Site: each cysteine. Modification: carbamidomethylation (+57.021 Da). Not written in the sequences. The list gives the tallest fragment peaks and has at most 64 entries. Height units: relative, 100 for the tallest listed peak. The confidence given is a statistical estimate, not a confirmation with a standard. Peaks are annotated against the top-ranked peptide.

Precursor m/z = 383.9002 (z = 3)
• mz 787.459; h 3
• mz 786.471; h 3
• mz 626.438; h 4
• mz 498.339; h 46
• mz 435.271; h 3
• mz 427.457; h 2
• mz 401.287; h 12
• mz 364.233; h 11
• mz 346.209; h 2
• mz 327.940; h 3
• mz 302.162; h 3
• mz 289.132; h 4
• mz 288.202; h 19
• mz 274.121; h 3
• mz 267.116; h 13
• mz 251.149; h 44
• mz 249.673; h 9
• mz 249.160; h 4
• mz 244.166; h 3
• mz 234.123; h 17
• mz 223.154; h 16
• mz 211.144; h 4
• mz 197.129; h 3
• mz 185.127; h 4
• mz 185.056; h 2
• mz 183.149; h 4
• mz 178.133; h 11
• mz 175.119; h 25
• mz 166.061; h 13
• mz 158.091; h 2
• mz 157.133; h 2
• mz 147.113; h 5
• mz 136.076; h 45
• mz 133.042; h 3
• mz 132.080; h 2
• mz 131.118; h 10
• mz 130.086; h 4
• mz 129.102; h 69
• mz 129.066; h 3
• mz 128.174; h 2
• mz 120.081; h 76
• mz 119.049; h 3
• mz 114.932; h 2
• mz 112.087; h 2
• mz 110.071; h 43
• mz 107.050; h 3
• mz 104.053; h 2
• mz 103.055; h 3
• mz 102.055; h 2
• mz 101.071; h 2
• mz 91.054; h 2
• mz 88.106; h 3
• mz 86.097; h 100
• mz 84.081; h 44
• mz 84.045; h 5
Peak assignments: 175.12 -> y(1)+ | 288.20 -> y(2)+ | 401.29 -> y(3)+ | 498.34 -> y(4)+ | 249.67 -> y(4)++ | 626.44 -> y(5)+ | 786.47 -> y(6)+ | 346.21 -> y(8)+++ | 251.15 -> b(2)+ | 364.23 -> b(3)+ | 158.09 -> y(1)-NH3+ | 223.15 -> a(2)+ | 183.15 -> int(PL-CO) | 211.14 -> int(PL) | 274.12 -> int(LC) | 289.13 -> int(CK) | 84.08 -> imm. K-NH3 | 86.10 -> imm. L/I | 110.07 -> imm. H | 112.09 -> imm. R-NH3 | 133.04 -> imm. C(cam)
Putative IDs:
  LHLCKPLIR, probability 90%
PTMs: only the fixed ones | Molecular formula: C52H92N16O11S | Theoretical neutral mass: 1148.6852 Da | Precursor mass error: -5.6 ppm | Intensity explained: 55% | Protein: PCI domain-containing protein 2 (PCID2, Q5JVF3) | Observed mass: 1148.679 Da

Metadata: The sample was obtained from Homo sapiens. Recorded for this sample: material: cultured cells; fraction: HILIC fraction 9. The protease used was trypsin. Peptide fragmentation: HCD.